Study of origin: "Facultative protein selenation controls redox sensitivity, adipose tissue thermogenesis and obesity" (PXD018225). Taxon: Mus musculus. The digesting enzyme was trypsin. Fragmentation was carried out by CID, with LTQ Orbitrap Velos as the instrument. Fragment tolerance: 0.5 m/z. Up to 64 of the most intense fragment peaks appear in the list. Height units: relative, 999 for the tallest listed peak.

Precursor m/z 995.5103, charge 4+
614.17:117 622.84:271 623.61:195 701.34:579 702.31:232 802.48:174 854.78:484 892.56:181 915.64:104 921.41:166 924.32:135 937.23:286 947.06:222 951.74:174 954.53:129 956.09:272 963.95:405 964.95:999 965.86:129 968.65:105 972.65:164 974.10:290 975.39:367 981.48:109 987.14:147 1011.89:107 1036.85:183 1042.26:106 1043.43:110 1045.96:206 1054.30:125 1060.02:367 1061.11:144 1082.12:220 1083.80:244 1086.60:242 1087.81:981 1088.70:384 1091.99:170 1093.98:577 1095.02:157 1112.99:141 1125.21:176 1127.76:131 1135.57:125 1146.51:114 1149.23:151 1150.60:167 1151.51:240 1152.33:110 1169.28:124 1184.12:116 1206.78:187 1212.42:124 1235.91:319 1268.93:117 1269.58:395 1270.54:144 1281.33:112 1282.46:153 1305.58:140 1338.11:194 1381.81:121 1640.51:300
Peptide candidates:
1. (+229.16)-SAVLISSK(+229.16)PGC(+125.05)FVAGADINM(+15.99)LSSC(+125.05)TTPQEATR (prob. 0.90)
Formula: C165[13C]8H282N42[15N]2O56S3 | Calculated monoisotopic mass: 3977.9943 Da | Precursor mass error: +4.5 ppm | Bond coverage: 10 of 31 | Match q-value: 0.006 | Stretches of unproven order: S1-K8, P9-V13, G15-A16, N19-M20, S22-T25, P27-R32
Peak assignments: 622.84 is b8(2+), 701.34 is y6, 702.31 is y6 M+1, 802.48 is y7, 937.23 is b13(2+), 954.53 is y16(2+), 972.65 is b14(2+), 1036.85 is b16(2+), 1054.30 is y19(2+), 1093.98 is b17(2+), 1150.60 is b18(2+), 1281.33 is b20(2+), 1305.58 is y11, 1338.11 is b21(2+)